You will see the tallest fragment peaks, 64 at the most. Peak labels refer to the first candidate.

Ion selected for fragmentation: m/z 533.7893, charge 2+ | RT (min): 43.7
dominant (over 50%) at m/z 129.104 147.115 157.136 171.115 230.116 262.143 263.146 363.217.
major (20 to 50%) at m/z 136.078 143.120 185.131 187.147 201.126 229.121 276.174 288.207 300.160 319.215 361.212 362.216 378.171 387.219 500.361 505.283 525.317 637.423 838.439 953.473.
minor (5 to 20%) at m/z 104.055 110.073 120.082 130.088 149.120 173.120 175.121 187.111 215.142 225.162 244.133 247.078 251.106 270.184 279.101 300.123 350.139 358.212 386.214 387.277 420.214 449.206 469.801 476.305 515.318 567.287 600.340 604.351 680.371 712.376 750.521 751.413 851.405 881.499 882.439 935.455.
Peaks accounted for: 230.116: y_2 +PN | 358.212: y_3 +K | 505.283: y_4 +F | 604.351: y_5 +V | 882.439: y_7 +DY | 953.473: y_8 +A | 185.131: b_2 +IA | 300.160: b_3 +D | 157.136: a_2 | 350.139: int(ADY) | 378.171: int(DYV) | 449.206: int(ADYV) | 120.082: imm. F | 136.078: imm. Y
Peptide matches:
1. IADYVFKPN | 99%
Modified residues: none
Precursor mass error: +13.6 ppm
Intensity explained: 24%
Cleavages seen: 7 of 8
Neutral mass: 1065.564 Da

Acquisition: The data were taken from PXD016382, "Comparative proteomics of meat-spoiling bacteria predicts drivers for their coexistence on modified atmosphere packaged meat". Conditions of this sample: material: bacterial cells; medium: meat simulation medium; time: exponential growth phase. Protease: trypsin. For these measurements the instrument was Q Exactive HF-X and fragmentation was done by HCD.